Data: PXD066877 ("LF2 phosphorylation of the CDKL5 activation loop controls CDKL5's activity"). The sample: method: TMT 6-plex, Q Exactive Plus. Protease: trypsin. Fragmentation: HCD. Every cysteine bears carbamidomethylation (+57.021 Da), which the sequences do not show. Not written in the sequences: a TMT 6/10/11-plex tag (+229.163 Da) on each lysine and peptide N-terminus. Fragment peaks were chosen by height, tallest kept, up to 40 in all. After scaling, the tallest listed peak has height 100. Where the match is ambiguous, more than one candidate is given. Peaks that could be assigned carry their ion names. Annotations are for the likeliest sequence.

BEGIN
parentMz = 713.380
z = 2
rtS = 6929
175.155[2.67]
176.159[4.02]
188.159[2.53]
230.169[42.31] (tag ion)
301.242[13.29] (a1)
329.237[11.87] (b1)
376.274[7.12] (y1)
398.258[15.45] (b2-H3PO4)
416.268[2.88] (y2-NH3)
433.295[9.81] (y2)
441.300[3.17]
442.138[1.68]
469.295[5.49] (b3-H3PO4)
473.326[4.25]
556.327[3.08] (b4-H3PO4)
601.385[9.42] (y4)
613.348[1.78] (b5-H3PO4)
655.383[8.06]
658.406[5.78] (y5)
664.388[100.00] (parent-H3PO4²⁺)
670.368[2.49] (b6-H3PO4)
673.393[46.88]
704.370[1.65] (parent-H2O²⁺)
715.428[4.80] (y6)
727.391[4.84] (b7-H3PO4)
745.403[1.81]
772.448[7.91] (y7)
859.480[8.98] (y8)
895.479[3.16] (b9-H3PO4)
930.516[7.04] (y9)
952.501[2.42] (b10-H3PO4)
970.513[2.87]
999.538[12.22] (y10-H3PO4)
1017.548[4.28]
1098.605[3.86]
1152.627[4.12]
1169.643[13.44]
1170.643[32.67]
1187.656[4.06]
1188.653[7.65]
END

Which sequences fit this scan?
VS(ph)ASGGGPAGK
Confidence in the match: 99%

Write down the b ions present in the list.
b1.

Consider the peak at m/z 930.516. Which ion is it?
What appears at m/z 930.516 is y9, namely the last 9 residues (ASGGGPAGK), charge 1+.

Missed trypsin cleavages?
The peptide contains none.

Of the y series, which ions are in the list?
y1, y2, y4, y5, y6, y7, y8 and y9.